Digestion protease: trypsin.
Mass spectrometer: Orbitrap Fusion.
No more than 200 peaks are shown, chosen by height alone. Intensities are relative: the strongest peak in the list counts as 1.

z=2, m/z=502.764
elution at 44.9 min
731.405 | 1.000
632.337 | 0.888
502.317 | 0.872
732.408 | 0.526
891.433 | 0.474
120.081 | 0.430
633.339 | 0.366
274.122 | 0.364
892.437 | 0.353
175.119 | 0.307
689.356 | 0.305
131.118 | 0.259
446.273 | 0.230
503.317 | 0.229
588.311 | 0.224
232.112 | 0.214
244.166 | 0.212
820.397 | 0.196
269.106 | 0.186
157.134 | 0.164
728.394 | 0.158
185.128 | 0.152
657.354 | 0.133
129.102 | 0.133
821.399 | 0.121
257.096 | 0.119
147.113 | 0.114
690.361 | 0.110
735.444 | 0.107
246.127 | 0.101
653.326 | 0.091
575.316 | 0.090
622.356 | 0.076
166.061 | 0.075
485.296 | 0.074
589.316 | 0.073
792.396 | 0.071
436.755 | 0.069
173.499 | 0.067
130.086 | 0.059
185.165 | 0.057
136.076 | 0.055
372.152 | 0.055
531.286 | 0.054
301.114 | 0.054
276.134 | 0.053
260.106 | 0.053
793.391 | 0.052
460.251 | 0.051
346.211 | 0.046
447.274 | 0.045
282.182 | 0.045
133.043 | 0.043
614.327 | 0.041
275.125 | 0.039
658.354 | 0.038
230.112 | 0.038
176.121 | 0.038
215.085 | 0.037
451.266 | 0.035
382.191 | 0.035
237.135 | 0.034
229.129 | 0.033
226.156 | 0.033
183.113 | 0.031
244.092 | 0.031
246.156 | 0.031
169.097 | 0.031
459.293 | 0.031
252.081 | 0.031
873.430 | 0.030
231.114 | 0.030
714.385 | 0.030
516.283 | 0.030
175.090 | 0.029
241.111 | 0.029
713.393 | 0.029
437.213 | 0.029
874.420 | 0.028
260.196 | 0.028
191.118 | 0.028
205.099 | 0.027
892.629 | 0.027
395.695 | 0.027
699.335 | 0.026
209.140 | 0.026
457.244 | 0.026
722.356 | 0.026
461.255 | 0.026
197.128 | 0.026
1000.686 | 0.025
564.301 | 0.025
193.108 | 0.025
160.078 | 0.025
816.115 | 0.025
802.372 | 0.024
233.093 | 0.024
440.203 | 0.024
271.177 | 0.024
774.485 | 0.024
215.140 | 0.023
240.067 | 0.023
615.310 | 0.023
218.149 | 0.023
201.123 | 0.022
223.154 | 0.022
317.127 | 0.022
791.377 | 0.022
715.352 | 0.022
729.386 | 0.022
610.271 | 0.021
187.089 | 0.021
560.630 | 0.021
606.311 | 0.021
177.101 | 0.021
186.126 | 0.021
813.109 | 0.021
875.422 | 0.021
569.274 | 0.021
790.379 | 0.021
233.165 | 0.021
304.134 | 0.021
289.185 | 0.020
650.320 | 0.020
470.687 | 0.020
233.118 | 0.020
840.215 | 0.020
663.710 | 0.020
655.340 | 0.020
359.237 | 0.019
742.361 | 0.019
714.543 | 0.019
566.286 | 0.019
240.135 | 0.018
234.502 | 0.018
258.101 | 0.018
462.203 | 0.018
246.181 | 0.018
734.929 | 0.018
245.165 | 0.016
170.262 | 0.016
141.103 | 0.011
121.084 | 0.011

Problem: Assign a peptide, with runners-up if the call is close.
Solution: IC(cam)VGESLAR - secure

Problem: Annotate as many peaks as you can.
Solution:
175.119 → y1
246.156 → y2
359.237 → y3
446.273 → y4
575.316 → y5
632.337 → y6
731.405 → y7
891.433 → y8
274.122 → b2
229.129 → y2-NH3
614.327 → y6-H2O
615.310 → y6-NH3
713.393 → y7-H2O
714.385 → y7-NH3
873.430 → y8-H2O
437.213 → y8-H2O(2+)
246.127 → a2
157.134 → int. LA-CO
183.113 → int. SL-H2O
185.128 → int. LA
201.123 → int. SL
232.112 → int. C(cam)V-CO
260.106 → int. C(cam)V
317.127 → int. C(cam)VG
133.043 → imm. C(cam)
176.121 → y1 13C
233.118 → int. C(cam)V-CO 13C
275.125 → b2 13C
447.274 → y4 13C
633.339 → y6 13C
732.408 → y7 13C
892.437 → y8 13C